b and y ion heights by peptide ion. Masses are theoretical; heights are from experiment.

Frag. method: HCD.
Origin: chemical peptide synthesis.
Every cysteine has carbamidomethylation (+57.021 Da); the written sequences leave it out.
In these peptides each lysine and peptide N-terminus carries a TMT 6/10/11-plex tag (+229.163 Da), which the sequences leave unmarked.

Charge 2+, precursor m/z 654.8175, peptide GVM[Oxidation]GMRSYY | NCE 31
439.233;100 <b6 2+>,776.340;88 <y6>,386.260;86 <b2>,182.081;78 <y1>,564.281;71 <b8 2+>
345.145;63 <y2>,721.357;60 <b5>,590.317;58 <b4>,287.192;52 <b1>,533.295;48 <b3>
482.749;45 <b7 2+>,588.278;37 <y4>,923.375;28 <y7>,1022.443;22 <y8>

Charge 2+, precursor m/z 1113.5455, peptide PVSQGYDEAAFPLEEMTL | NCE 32
1394.679;100 <b11>,1247.611;81 <b10>,832.412;37 <y7>,1176.573;30 <b9>,976.494;23 <b7>
426.291;20 <b2>,1105.536;20 <b8>,861.467;16 <b6>,641.382;11 <b4>,233.150;9 <y2>
979.480;9 <y8>,513.323;6 <b3>,698.403;6 <b5>,364.190;3 <y3>,1604.816;3 <b13>
493.233;2 <y4>,622.275;2 <y5>,1733.858;2 <b14>

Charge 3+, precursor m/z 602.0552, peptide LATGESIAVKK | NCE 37
731.456;100 <y10 2+>,343.254;55 <b1>,695.937;50 <y9 2+>,376.276;49 <y1>,452.323;43 <y4 2+>
414.291;39 <b2>,552.381;37 <y6 2+>,714.945;34 <b10 2+>,903.639;33 <y4>,901.519;32 <b7>
645.413;31 <y8 2+>,701.403;30 <b5>,733.534;27 <y2>,972.556;25 <b8>,416.805;21 <y3 2+>
832.602;17 <y3>,515.339;16 <b3>,508.865;11 <y5 2+>,367.270;9 <y2 2+>,572.361;9 <b4>
1071.625;8 <b9>,616.903;7 <y7 2+>,1016.723;5 <y5>,1103.755;5 <y6>

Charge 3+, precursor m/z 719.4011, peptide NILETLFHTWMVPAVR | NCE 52
457.297;100 <b2>,344.213;95 <b1>,699.424;84 <b4>,570.381;66 <b3>,175.119;42 <y1>
800.472;41 <b5>,442.277;25 <y4>,345.224;12 <y3>,913.556;11 <b6>,541.346;9 <y5>
672.386;9 <y6>,858.465;9 <y7>,959.513;8 <y8>,274.187;5 <y2>,1060.624;5 <b7>

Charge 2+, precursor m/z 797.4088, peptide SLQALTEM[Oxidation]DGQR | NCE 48
360.199;100 <y3>,317.202;72 <b1>,175.119;57 <y1>,558.345;57 <b3>,430.286;36 <b2>
629.382;36 <b4>,742.466;10 <b5>,475.226;7 <y4>,303.178;6 <y2>,843.514;4 <b6>

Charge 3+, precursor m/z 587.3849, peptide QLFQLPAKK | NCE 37
451.315;100 <y4 2+>,901.624;89 <y4>,358.229;71 <b1>,746.440;63 <b4>,701.963;61 <y8 2+>
376.276;54 <y1>,471.313;54 <b2>,618.381;48 <b3>,645.421;43 <y7 2+>,859.524;40 <b5>
507.857;32 <y5 2+>,571.887;29 <y6 2+>,692.939;16 <b8 2+>,120.081;15 <imm(F)>,1014.708;11 <y5>
733.534;8 <y2>,1142.766;6 <y6>

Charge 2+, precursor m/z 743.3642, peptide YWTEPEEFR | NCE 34
322.187;100 <y2>,677.325;73 <y5>,809.403;73 <b4>,393.234;61 <b1>,175.119;43 <y1>
1093.495;28 <y8>,451.230;25 <y3>,579.313;25 <b2>,1164.541;23 <b7>,680.361;21 <b3>
907.416;18 <y7>,1035.499;16 <b6>,806.368;7 <y6>,1311.609;4 <b8>,906.456;2 <b5>

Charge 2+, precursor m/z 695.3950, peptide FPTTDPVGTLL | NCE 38
791.414;100 <b5>,377.239;21 <b1>,245.186;13 <y2>,987.535;8 <b7>,575.339;7 <b3>
676.387;7 <b4>,1044.556;6 <b8>,888.466;5 <b6>,1145.604;3 <b9>,714.403;2 <y7>
132.102;1 <y1>,599.376;1 <y6>

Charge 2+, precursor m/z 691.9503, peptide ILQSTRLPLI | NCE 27
626.403;100 <b9 2+>,343.254;96 <b1>,521.335;68 <b7 2+>,342.239;58 <y3>,1040.646;51 <y9>
464.793;46 <b6 2+>,456.338;41 <b2>,1041.662;28 <b7>,584.397;23 <b3>,927.562;22 <y8>
569.861;15 <b8 2+>,455.323;14 <y4>,799.504;13 <y7>,671.429;11 <b4>,928.578;10 <b6>
712.472;5 <y6>,772.477;4 <b5>,245.186;3 <y2>,464.285;3 <y8 2+>,611.424;3 <y5>

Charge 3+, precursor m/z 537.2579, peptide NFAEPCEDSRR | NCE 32
460.206;100 <y7 2+>,691.361;68 <b4>,209.630;40 <y3 2+>,562.319;22 <b3>,491.282;16 <b2>
175.119;12 <y1>,718.327;12 <b10 2+>,1192.514;12 <b8>,267.143;8 <y4 2+>,344.213;6 <b1>
633.780;5 <y10 2+>,919.405;4 <y7>,331.664;3 <y5 2+>,418.252;3 <y3>,533.279;3 <y4>
560.246;3 <y9 2+>,662.322;2 <y5>,1077.487;2 <b7>,524.727;1 <y8 2+>,822.352;1 <y6>
948.445;1 <b6>

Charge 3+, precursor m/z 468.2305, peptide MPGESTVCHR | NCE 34
472.209;100 <y3>,515.285;87 <b3>,361.211;83 <b1>,571.277;81 <y4>,644.328;70 <b4>
175.119;49 <y1>,672.325;30 <y5>,759.357;28 <y6>,312.178;22 <y2>,473.214;22 <y8 2+>
731.360;19 <b5>,832.407;15 <b6>,286.142;14 <y4 2+>,380.182;10 <y6 2+>,458.263;9 <b2>
336.666;8 <y5 2+>

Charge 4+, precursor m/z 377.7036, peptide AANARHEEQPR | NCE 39
357.216;100 <b5 2+>,272.172;88 <y2>,175.119;70 <y1>,301.207;52 <b1>,425.746;41 <b6 2+>
372.244;37 <b2>,486.287;20 <b3>,490.267;20 <b7 2+>,400.230;17 <y3>,557.324;14 <b4>
529.273;11 <y4>,554.788;10 <b8 2+>,713.426;9 <b5>,658.315;8 <y5>,136.589;6 <y2 2+>
795.374;6 <y6>,284.166;5 <b6 3+>,398.191;4 <y6 2+>,511.760;4 <y8 2+>,604.300;4 <y10 2+>
327.181;3 <b7 3+>,568.781;2 <y9 2+>

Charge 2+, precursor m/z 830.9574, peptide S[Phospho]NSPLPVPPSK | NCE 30
657.413;100 <y4>,853.534;16 <y6>,1004.502;15 <b7>,808.380;13 <b5>,560.361;9 <y3>
376.276;6 <y1>,598.244;6 <b3>,1063.671;6 <y8>,397.169;5 <b1>,463.308;3 <y2>
756.482;2 <y5>,511.211;1 <b2>,966.619;1 <y7>,1150.703;1 <y9>

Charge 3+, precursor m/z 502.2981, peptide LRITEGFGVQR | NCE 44
175.119;100 <y1>,552.324;68 <b8 2+>,459.267;58 <y4>,663.357;48 <y6>,250.181;39 <b2 2+>
343.254;35 <b1>,450.279;31 <b6 2+>,523.813;28 <b7 2+>,303.178;18 <y2>,893.448;16 <y8>
606.336;15 <y5>,792.400;15 <y7>,1103.641;13 <b8>,421.768;11 <b5 2+>,402.246;10 <y3>
1006.532;9 <y9>,601.858;6 <b9 2+>,665.888;6 <b10 2+>,899.551;6 <b6>,499.355;4 <b2>
357.247;3 <b4 2+>,581.820;3 <y10 2+>,303.672;2 <y5 2+>,842.530;2 <b5>,1046.620;2 <b7>
306.723;1 <b3 2+>